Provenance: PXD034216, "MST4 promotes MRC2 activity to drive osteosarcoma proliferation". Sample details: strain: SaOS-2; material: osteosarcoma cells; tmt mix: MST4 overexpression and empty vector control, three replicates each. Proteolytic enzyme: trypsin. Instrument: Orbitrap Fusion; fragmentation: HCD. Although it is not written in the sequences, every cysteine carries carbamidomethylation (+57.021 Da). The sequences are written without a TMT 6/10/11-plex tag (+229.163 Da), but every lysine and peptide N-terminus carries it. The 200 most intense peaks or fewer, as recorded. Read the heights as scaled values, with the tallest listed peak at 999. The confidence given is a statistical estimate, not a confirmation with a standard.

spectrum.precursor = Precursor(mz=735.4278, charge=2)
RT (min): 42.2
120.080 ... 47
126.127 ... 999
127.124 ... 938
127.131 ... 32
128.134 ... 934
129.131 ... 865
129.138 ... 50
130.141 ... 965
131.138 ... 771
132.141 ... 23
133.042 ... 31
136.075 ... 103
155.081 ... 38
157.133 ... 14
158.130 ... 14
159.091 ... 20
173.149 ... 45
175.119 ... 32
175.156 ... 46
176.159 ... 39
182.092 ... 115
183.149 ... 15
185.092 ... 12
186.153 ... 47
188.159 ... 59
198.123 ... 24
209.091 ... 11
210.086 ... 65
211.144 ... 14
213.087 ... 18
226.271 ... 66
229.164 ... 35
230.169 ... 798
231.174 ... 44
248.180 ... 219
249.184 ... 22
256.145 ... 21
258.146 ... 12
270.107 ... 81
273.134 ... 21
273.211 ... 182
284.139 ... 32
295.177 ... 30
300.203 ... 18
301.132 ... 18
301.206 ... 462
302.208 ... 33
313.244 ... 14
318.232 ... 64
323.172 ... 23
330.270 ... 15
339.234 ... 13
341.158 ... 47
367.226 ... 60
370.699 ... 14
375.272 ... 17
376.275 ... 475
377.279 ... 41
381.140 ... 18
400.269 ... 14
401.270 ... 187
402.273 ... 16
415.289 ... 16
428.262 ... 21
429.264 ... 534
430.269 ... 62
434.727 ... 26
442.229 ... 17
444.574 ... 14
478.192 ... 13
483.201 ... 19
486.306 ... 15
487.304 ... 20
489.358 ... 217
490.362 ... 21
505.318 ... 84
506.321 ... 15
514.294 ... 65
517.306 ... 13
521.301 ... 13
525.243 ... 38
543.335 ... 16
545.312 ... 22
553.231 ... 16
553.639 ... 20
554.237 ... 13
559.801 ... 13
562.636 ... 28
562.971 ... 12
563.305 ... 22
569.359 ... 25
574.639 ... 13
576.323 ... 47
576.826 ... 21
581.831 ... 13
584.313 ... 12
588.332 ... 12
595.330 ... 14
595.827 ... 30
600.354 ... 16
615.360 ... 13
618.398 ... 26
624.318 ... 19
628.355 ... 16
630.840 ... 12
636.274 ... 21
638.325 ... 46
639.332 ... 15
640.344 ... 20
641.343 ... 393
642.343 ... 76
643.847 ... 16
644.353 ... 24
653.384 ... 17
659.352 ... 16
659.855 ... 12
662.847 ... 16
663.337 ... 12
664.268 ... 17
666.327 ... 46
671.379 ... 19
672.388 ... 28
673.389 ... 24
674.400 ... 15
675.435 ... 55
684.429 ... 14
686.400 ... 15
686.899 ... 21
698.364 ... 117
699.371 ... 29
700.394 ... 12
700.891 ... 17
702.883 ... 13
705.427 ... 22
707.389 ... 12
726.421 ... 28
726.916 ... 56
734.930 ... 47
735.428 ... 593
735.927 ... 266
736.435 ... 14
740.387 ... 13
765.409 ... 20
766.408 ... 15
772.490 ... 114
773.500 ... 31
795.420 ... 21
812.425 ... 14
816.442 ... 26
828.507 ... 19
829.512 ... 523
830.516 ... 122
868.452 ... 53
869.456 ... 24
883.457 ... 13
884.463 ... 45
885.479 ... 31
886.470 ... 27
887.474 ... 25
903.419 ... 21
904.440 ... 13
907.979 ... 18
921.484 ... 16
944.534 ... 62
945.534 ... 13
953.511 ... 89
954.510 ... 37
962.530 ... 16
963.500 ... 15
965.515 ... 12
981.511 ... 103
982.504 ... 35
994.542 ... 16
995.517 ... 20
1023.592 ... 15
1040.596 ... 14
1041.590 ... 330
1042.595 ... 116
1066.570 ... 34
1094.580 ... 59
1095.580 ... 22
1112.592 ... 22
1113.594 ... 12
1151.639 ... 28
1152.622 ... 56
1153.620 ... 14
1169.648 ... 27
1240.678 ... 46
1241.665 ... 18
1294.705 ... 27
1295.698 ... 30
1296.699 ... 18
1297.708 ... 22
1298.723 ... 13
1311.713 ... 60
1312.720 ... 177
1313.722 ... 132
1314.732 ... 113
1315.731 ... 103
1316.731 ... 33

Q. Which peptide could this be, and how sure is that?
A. AQPDGPWLK, probability 0.99

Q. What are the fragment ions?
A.
ion	m/z
reporter ion	126.13
reporter ion	130.14
reporter ion	127.12
reporter ion	128.13
reporter ion	129.13
whole tag	230.17
reporter ion	131.14
prec(2+)	735.43
b2	429.26
y5	829.51
y1	376.28
b1	301.21
b4	641.34
y7	1041.59
prec(2+) M+1	735.93
y2	489.36
a2	401.27
a1	273.21
y5 M+1	830.52
b5	698.36
y7 M+1	1042.60
y4	772.49
int PDG	270.11
b4 M+1	642.34
y6	944.53
b2 M+1	430.27
b8	1094.58
y8-17	1152.62
prec-17(2+)	726.92
y3	675.44
reporter ion	129.14
y8-18(2+)	576.32
int GPW	341.16
int PDGPWL	666.33
whole tag M+1	231.17
y1 M+1	377.28
int GP	155.08
b1 M+1	302.21
int PW	284.14
reporter ion	127.13
y4 M+1	773.50
b5 M+1	699.37
y8-18	1151.64
prec-18(2+)	726.42
y8	1169.65
reporter ion M+1	132.14
b8 M+1	1095.58
y8-18(2+) M+1	576.83
b6	795.42
int PW-28	256.15
y2 M+1	490.36
immonium W	159.09
b4-17	624.32
int PD	213.09
a2 M+1	402.27
y8-17 M+1	1153.62
y7(2+)	521.30
y6 M+1	945.53
int PD-28	185.09